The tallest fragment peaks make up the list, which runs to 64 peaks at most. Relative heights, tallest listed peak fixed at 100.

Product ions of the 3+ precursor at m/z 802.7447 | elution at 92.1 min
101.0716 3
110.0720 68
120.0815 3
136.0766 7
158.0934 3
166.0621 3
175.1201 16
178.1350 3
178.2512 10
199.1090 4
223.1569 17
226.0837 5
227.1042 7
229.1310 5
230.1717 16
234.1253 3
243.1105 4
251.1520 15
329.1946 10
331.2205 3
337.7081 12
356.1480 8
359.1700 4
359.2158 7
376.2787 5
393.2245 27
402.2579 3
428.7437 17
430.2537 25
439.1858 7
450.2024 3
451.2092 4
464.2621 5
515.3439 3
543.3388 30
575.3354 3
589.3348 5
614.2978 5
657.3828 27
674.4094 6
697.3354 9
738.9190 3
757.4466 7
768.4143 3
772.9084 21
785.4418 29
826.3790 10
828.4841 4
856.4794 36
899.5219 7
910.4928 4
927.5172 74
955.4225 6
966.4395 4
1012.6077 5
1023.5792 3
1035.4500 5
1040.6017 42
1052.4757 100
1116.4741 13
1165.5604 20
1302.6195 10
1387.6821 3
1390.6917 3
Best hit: [+229.1629]-EALNQAALHLPEEM[+15.9949]FYER (prob. 99%)
Molecular formula: C104[13C]4H165N26[15N]O33S
Calculated monoisotopic mass: 2405.1888 Da
Precursor mass error: +9.7 ppm
Backbone bonds with an ion: 12 of 17
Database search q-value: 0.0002
Organism: Desulfitobacterium hafniense
Neutral mass: 2405.212 Da
Stretches of unproven order: P11-M14, F15-E17
Peaks accounted for:
mz,ion
1052.48,y8-CH4SO
927.52,b7
110.07,imm H
1040.60,b8
856.48,b6
543.34,b3
785.44,b5
657.38,b4
393.22,internal-AALH
430.25,b2
1165.56,y9-CH4SO
223.16,internal-LH-CO
230.17,tag ion
175.12,y1
251.15,internal-LH
1116.47,y8
1302.62,y10-CH4SO
826.38,y6-CH4SO
697.34,y5-CH4SO
356.15,internal-PEE
136.08,imm Y
899.52,a7
757.45,a5
359.22,b1
227.10,internal-PE
955.42,y7-CH4SO
1012.61,a8
614.30,y4
589.33,b9^2
910.49,b7-NH3
243.11,internal-NQ
828.48,a6
199.11,internal-PE-CO
331.22,a1
402.26,a2
120.08,imm F
158.09,y1-NH3
768.41,b5-NH3
101.07,imm Q
515.34,a3
1023.58,b8-NH3
450.20,y3-NH3

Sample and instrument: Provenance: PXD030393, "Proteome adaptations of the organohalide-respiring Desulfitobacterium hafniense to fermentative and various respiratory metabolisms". The biological material was derived from Desulfitobacterium hafniense DCB-2. Sample details: strain: DCB-2; material: cells; extract: OFF-Gel peptide fraction; fraction: 02. Digestion protease: trypsin. Acquired on Orbitrap Fusion Lumos with HCD.